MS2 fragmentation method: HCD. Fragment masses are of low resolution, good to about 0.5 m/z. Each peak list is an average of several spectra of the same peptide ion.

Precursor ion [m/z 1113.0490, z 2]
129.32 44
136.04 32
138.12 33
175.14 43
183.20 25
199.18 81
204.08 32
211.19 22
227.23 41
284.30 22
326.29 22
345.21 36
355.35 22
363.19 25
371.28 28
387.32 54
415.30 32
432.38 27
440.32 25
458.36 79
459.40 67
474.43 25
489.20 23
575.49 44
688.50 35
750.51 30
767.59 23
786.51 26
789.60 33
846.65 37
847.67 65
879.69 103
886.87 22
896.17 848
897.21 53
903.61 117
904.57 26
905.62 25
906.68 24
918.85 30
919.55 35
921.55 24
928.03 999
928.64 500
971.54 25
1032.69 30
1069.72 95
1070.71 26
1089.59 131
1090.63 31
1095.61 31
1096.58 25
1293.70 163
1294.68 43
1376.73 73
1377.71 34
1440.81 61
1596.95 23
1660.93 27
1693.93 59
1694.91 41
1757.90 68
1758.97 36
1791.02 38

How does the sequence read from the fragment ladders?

Precursor neutral mass is 2224.083 Da (m/z 1113.0490, charge state 2+).

The y series goes from the C-terminus, and its starting value is water plus a proton (19.018):
y1 175.14: +156.12 = R
y3 345.21: +170.07 = possibly A + V, or G + L/I
y4 474.43: +129.22 = E
y5 575.49: +101.06 = T
y6 688.50: +113.01 = L/I
y7 789.60: +101.10 = T
y8 846.65: +57.05 = G
y9 903.61: +56.96 = G
y10 1032.69: +129.08 = E
y11 1089.59: +56.90 = G
y13 1293.70: +204.11 = possibly C + T, or F + G, or G + M(+15.99)
y14 1440.81: +147.11 = perhaps F, or M(+15.99)
y16 1660.93: +220.12 = possibly G + Y
y17 1757.90: +96.97 = P
Whole peptide (MH+) minus the last y ion: 467.19 = a stretch that the mass alone does not identify

b fragments, read from the N-terminus, starting with one proton (1.007):
b2 227.23: +226.22 = possibly E + P, or L/I + L/I
b3 284.30: +57.07 = G
b4 371.28: +86.98 = S

Between the cleavages of b 371.28 and y 1757.90, by the precursor mass: 96.92 = P

Sequence with mass gaps: (226.22 Da)GSPP(220.12 Da)(147.11 Da)(204.11 Da)GEGGTLTE(170.07 Da)R. I and L are not distinguished.

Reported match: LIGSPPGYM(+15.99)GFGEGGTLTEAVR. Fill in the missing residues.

Gap 226.22 -> LI (226.168)
Gap 220.12 -> GY (220.085)
Gap 147.11 -> M(+15.99) (147.035)
Gap 204.11 -> GF (204.090)
Gap 170.07 -> AV (170.106)
Total: 2224.083 Da calculated, 2224.083 Da from the precursor.

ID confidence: 99%
Peak assignments:
928.03,y18++
1293.70,y13
1089.59,y11
903.61,y9
879.69,y17++
199.18,a2
1757.90,y17
1440.81,y14
575.49,y5
175.14,y1
227.23,b2
846.65,y8
1758.97,y17 iso1
345.21,y3
688.50,y6
789.60,y7
136.04,Y immonium
1090.63,y11 iso1
1032.69,y10
371.28,b4
1660.93,y16
440.32,a5
474.43,y4
767.59,b8-H2O
284.30,b3